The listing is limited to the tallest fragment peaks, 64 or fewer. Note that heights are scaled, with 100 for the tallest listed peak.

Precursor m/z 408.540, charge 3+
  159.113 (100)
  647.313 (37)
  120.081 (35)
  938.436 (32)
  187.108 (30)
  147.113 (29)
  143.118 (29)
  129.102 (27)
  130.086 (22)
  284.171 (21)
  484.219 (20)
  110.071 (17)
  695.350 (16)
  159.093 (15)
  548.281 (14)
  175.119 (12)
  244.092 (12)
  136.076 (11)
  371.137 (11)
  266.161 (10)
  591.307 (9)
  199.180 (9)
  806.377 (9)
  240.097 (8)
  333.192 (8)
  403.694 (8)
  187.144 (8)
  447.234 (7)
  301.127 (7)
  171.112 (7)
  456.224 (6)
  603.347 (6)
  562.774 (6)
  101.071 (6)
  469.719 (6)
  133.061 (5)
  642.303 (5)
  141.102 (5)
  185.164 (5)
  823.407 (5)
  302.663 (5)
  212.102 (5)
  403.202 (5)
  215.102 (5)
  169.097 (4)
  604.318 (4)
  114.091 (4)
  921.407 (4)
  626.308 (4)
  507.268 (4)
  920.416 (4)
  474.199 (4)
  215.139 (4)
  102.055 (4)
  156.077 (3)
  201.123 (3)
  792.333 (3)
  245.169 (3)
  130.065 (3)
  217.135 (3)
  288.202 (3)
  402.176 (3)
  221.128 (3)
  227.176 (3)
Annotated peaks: Q immonium = 101.071, H immonium = 110.071, F immonium = 120.081, y1-H2O = 129.102, y1-NH3 = 130.086, Y immonium = 136.076, y1 = 147.113, a2 = 159.113, b2-H2O = 169.097, b2 = 187.108, int(VD) = 215.102, int(DQ) = 244.092, y2-H2O = 266.161, y2 = 284.171, int(YH) = 301.127, int(TYH) = 402.176, y6-H2O²⁺ = 403.202, y6-NH3²⁺ = 403.694, y3 = 447.234, y7²⁺ = 469.719, y4 = 548.281, y9²⁺ = 562.774, y5 = 695.350, y6-NH3 = 806.377, y6 = 823.407, y7-H2O = 920.416, y7-NH3 = 921.407, y7 = 938.436
Potential peptides:
- VSVDQFTYHK (prob. 0.99)
Modifications: none
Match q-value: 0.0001
Species: Marchantia polymorpha
Residues the ladder does not order: none

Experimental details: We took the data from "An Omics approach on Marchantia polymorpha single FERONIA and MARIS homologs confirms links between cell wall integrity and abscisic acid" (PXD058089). The biological material was derived from Marchantia polymorpha. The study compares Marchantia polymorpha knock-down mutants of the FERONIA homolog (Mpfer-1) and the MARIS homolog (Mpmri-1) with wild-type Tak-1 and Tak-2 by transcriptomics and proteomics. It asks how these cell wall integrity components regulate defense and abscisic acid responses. Recorded for this sample: run type: fraction series; material: thallus with rhizoids; pooled conditions: Tak-1, Tak-2, Mpfer-1, Mpmri-1; extract: strong cation exchange fractionation; fraction: SCX fraction 7. Digest: trypsin. Spectra were acquired by HCD fragmentation; the instrument was Q Exactive Plus.